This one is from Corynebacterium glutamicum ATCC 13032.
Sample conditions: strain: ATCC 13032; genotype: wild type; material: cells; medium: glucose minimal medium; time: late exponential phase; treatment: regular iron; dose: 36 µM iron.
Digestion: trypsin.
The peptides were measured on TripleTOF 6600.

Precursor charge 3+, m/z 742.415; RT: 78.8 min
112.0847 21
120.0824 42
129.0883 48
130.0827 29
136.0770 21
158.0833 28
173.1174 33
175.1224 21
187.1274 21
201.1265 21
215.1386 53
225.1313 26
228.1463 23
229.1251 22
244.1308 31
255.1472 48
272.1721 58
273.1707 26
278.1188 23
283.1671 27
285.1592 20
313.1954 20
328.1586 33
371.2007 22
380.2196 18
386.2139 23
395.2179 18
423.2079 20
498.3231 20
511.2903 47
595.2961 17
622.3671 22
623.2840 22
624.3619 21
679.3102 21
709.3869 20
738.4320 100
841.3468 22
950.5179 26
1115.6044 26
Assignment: EIATANKLLGSFELGGIAPAPR (confidence 60%)
Peak labels:
112.0847 21 unassigned
120.0824 42 Imm-F
129.0883 48 unassigned
130.0827 29 unassigned
136.0770 21 unassigned
158.0833 28 unassigned
173.1174 33 unassigned
175.1224 21 y1
187.1274 21 unassigned
201.1265 21 unassigned
215.1386 53 a2
225.1313 26 unassigned
228.1463 23 unassigned
229.1251 22 unassigned
244.1308 31 int(ATA)
255.1472 48 y2-NH3
272.1721 58 y2
273.1707 26 unassigned
278.1188 23 unassigned
283.1671 27 unassigned
285.1592 20 unassigned
313.1954 20 unassigned
328.1586 33 unassigned
371.2007 22 unassigned
380.2196 18 unassigned
386.2139 23 unassigned
395.2179 18 unassigned
423.2079 20 unassigned
498.3231 20 unassigned
511.2903 47 y5
595.2961 17 unassigned
622.3671 22 unassigned
623.2840 22 unassigned
624.3619 21 unassigned
679.3102 21 unassigned
709.3869 20 unassigned
738.4320 100 y8
841.3468 22 unassigned
950.5179 26 unassigned
1115.6044 26 unassigned